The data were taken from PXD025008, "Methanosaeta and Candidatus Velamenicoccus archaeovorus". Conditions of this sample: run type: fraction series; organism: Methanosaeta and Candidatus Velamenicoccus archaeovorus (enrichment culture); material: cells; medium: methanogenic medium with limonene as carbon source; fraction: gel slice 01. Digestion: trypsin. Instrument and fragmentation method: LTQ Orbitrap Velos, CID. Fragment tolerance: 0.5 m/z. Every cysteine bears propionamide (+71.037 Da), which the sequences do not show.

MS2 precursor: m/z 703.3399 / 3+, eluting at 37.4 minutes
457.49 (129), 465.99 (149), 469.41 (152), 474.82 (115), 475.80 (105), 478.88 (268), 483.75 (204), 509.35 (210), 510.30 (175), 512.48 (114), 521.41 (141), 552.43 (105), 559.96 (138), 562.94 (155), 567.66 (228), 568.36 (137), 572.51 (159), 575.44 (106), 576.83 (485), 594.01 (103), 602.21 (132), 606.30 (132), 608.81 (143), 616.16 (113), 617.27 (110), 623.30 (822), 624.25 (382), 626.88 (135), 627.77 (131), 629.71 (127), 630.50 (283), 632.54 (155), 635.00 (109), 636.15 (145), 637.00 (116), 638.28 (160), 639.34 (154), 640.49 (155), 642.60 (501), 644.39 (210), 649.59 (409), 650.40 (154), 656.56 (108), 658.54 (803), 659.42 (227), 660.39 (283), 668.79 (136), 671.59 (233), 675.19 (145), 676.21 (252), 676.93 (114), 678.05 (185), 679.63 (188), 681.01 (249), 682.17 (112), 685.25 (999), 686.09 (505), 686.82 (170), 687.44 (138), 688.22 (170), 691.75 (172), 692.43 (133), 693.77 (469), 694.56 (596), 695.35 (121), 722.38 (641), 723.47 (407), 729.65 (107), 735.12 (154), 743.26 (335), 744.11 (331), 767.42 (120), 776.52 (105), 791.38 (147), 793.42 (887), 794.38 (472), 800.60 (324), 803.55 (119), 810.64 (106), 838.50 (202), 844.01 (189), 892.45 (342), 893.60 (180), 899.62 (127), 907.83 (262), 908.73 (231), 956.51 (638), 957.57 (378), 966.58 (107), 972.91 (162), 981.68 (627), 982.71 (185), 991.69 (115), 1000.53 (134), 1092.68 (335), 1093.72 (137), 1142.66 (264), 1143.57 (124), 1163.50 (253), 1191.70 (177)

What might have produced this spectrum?
TTHQGLEAQGEYAVNSQFK
ID confidence: 99%

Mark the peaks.
b9++ at 483.75 | y4 at 509.35 | b10++ at 512.48 | b11++ at 576.83 | y5 at 623.30 | y5 13C at 624.25 | y11++ or y17+++ at 636.15 | b6 at 638.28 | b12++ at 658.54 | y12++ at 671.59 | b13++ at 693.77 | y6 at 722.38 | b14++ at 743.26 | b7 at 767.42 | y7 at 793.42 | y7 13C at 794.38 | b15++ at 800.60 | b8 at 838.50 | b16++ at 844.01 | y8 at 956.51 | y8 13C at 957.57 | b9 at 966.58 | b18++ at 981.68 | y10 at 1142.66 | y10 13C at 1143.57

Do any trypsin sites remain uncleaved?
No missed cleavages.